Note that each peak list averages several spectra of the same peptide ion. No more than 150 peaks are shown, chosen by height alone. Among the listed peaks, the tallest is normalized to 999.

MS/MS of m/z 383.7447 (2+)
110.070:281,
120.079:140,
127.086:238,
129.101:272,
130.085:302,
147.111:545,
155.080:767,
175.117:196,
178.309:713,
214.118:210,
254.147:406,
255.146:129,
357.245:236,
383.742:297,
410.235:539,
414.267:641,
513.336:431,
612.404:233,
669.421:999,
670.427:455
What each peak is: y1 at 147.111; y3 at 357.245; y4 at 414.267; y5 at 513.336; y6 at 612.404; y7 at 669.421; b2 at 155.080; b3 at 254.147; b5 at 410.235; y1-18 at 129.101; y1-17 at 130.085; a2 at 127.086; precursor^2+ at 383.742; b3 isotope at 255.146; y7 isotope at 670.427
Rank 1: PGVVGPIK
Certainty: confident, 99%
Modified residues: none | Explained intensity: 81% | Backbone bonds with an ion: 6 of 7 | Protein match: Aconitate hydratase B (acnB, P36683) | Residues: 214-221

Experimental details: The sample material stems from Escherichia coli. The fragments were produced by HCD.